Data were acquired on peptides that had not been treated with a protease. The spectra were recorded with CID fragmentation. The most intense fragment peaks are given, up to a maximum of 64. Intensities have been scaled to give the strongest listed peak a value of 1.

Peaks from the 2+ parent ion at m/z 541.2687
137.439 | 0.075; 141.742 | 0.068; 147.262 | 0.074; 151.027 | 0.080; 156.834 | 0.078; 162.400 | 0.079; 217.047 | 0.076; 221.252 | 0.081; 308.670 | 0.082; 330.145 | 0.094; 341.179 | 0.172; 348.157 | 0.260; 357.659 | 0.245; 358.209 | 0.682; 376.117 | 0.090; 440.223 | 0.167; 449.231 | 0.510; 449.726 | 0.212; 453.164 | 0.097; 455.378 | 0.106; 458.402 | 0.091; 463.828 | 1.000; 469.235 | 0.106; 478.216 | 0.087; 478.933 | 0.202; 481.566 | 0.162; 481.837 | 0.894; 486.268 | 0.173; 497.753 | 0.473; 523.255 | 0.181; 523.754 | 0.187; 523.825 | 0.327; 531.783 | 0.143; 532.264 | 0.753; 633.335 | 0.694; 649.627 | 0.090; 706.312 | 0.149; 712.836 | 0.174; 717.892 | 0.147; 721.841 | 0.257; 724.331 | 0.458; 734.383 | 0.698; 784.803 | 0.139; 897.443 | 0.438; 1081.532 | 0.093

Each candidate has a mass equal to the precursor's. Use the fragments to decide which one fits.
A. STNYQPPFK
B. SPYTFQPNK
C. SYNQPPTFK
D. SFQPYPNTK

B (SPYTFQPNK).

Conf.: 99%
What each peak is: {"y3+": 358.209, "y4+": 486.268, "y5+": 633.335, "y6+": 734.383, "y7+": 897.443, "y7++": 449.231, "y8++": 497.753, "b3+": 348.157, "b6+": 724.331, "y3-NH3+": 341.179, "y4-NH3+": 469.235, "y7-H2O++": 440.223, "b3-H2O+": 330.145, "b6-H2O+": 706.312, "precursor-H2O++": 532.264, "precursor+": 1081.532}